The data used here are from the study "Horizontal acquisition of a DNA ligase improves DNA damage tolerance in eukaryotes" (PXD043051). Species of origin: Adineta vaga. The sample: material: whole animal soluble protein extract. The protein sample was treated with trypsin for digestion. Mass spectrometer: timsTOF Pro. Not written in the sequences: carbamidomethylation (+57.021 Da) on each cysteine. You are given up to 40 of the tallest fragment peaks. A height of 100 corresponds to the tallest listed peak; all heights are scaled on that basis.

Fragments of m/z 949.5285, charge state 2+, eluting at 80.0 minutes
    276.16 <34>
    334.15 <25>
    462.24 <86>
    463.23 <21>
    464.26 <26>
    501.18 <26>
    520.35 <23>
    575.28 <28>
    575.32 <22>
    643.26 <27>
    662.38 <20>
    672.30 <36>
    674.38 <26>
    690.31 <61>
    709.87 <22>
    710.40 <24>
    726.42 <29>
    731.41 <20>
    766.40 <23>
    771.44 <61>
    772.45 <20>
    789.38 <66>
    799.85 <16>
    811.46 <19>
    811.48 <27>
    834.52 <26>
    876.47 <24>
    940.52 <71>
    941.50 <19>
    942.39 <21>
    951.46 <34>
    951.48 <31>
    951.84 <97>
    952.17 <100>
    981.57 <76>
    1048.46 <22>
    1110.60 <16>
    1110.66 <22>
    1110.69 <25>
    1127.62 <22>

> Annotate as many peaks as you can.
276.16 -> y2 +EK; 462.24 -> y3 +W; 575.32 -> y4 +I; 674.38 -> y5 +V; 771.44 -> y6 +P; 981.57 -> y8 +PL; 726.42 -> y12++; 811.46 -> y14++ +GL; 334.15 -> b3 +EFG; 575.28 -> b5 +LQ; 690.31 -> b6 +D; 789.38 -> b7 +V; 1127.62 -> b10 +KPL; 662.38 -> b12++ +PV; 876.47 -> b15++ +IWE; 672.30 -> b6-H2O; 1110.60 -> b10-NH3; 710.40 -> b13-NH3++; 940.52 -> precursor-H2O++; 520.35 -> int(PLPVI)

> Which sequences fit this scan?
1. EFGLQDVKPLPVIWEK - secure

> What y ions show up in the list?
y2, y3, y4, y5, y6, y8, y12 and y14.

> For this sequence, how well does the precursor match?
m/z calculated: 949.5247. Resulting error: +4.0 ppm.